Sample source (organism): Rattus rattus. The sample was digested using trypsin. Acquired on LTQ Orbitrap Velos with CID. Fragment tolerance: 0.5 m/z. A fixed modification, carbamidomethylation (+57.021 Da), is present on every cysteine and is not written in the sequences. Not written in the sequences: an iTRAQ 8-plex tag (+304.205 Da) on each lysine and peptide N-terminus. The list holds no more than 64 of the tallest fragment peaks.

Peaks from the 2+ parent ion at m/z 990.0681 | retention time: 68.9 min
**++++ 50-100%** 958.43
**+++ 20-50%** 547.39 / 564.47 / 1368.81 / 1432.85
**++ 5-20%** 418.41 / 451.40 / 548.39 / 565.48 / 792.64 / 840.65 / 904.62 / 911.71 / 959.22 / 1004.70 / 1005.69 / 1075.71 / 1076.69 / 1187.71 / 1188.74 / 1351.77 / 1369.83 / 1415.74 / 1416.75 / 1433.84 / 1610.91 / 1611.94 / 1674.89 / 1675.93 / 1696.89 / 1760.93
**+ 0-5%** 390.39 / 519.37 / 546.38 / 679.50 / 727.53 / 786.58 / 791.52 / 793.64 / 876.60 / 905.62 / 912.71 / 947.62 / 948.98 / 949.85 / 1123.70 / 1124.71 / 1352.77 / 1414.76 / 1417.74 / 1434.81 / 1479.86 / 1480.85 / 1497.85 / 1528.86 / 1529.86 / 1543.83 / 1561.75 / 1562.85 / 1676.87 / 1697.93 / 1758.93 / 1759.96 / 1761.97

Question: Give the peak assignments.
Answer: y1+ at 451.40, y2+ at 564.47, y3+ at 679.50, y4+ at 792.64, y6+ at 1004.70, y7+ at 1075.71, y10+ at 1432.85, b1+ at 418.41, b2+ at 547.39, b4+ at 791.52, b5+ at 904.62, b8+ at 1187.71, b10+ at 1415.74, b11+ at 1528.86, y2-H2O+ at 546.38, y11-H2O+ at 1543.83, a1+ at 390.39, a2+ at 519.37, a5+ at 876.60, a6+ at 947.62, b2+ M+1 at 548.39, y2+ M+1 at 565.48, y4+ M+1 at 793.64, b5+ M+1 at 905.62, y6+ M+1 at 1005.69, y7+ M+1 at 1076.69, b10+ M+1 at 1416.75, y10+ M+1 at 1433.84, b11+ M+1 at 1529.86

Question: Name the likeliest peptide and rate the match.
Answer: LEPM(ox)IAPDLDLK (very high)

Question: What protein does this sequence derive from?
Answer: SEC23-interacting protein (Sec23ip, A6IA18, Rattus norvegicus), residues 830 to 841.